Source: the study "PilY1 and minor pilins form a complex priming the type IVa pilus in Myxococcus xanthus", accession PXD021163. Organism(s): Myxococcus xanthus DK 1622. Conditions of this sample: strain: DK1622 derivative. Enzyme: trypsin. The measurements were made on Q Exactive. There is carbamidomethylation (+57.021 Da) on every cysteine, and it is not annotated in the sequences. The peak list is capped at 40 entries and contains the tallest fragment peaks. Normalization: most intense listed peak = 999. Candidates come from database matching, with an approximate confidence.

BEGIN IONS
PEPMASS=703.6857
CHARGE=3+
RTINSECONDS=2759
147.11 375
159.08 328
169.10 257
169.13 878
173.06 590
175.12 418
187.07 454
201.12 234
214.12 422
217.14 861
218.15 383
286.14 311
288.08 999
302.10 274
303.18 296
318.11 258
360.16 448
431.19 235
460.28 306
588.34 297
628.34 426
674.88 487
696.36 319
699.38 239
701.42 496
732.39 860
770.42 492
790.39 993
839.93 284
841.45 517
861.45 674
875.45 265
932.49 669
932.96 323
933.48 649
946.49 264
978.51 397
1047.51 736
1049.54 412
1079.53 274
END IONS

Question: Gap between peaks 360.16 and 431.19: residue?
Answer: The spacing of 71.03 matches alanine (A), whose residue mass is 71.04.

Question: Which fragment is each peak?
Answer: y1+ at 175.12; y2+ at 303.18; y5+ at 628.34; y6+ at 699.38; y7+ at 770.42; y8+ at 841.45; y9+ at 978.51; y10+ at 1049.54; y14++ at 696.36; y16++ at 790.39; y17++ at 839.93; y18++ at 875.45; y19++ at 932.96; b3+ at 360.16; b4+ at 431.19; a2+ at 217.14; int AAA at 214.12; int DAV at 286.14; int MDA at 318.11

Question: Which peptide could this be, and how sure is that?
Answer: LMDAVSTGGEVAHAAAPVEQR [0.99]
Probable second peptide in the scan: GDDADACLQELAK, 2+, precursor 703.32. Ions: y1+ at 147.11; b2+ at 173.06; y2+ at 218.15; b3+ at 288.08; y4+ at 460.28; y5+ at 588.34; y6+ at 701.42; y7+ at 861.45; y8+ at 932.49; y9+ at 1047.51